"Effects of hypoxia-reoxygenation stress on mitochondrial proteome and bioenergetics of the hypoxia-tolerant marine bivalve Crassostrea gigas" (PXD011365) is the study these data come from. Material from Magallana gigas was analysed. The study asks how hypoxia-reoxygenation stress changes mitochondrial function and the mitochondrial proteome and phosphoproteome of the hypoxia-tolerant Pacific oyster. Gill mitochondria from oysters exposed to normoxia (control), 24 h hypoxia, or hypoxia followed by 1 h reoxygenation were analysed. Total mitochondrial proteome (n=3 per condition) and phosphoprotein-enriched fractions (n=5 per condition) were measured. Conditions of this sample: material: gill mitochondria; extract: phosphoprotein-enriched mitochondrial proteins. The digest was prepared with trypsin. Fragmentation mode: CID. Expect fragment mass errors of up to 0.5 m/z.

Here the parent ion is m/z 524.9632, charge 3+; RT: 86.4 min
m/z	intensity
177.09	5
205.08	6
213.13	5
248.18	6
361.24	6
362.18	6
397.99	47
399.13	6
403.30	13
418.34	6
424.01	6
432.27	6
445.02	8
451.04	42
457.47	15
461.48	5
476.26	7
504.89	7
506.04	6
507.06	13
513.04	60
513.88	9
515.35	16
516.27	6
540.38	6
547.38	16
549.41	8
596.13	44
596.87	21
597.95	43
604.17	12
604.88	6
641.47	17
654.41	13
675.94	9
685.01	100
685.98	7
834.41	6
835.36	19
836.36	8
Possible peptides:
1) GFSSPRPLAIALDTK (99%)
Formula: C71H117N19O21
Calculated monoisotopic mass: 1571.8671 Da
Mass error: +0.4 ppm
Explained intensity: 40%
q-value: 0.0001
Stretches of unproven order: G1-F2, P5-A9, A11-D13, T14-K15
Ions assigned: 177.09 is a2; 205.08 is b2; 248.18 is y2; 457.47 is b9++; 504.89 is b10-H2O++; 547.38 is y5; 596.87 is b12-H2O++; 597.95 is y11++; 641.47 is y12++; 654.41 is b13-H2O++; 675.94 is y13-H2O++; 685.01 is y13++